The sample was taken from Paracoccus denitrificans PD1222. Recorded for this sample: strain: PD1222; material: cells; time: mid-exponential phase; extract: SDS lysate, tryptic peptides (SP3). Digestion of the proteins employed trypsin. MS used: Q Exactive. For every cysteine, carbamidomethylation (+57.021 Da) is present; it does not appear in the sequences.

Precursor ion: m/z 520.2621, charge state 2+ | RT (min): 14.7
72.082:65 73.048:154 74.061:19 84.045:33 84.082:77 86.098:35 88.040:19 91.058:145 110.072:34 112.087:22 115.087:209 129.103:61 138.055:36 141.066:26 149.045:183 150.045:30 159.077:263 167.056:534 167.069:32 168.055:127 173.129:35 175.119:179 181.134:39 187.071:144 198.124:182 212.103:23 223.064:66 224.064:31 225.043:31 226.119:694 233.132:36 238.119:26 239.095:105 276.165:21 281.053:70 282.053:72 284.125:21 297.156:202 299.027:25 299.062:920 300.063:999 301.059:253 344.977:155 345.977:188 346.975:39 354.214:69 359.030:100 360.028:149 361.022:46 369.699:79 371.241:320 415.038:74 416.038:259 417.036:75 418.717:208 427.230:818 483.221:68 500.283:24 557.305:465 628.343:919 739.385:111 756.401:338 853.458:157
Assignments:
  175.119 y1 +R
  371.241 y3 +PV
  500.283 y4 +E
  557.305 y5 +G
  628.343 y6 +A
  756.401 y7 +Q
  853.458 y8 +P
  427.230 y8++
  187.071 b2 +DA
  284.125 b3 +P
  483.221 b5 +QA
  354.214 y3-NH3
  369.699 y7-H2O++
  418.717 y8-NH3++
  88.040 a1
  159.077 a2
  297.156 internal APQ
  72.082 imm(V)
  84.045 imm(E-H2O)
  112.087 imm(R-NH3)
Leading candidate: DAPQAGEPVR
Confidence: firm, 99%
PTMs: none; Molecular formula: C43H70N14O16; Matched intensity: 40%; Bond coverage: 7 of 9; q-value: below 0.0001; Source protein: UDP-sulfoquinovose synthase (Pden_2811, A1B5V1); Residues whose order the peaks leave open: D1-A2, P8-V9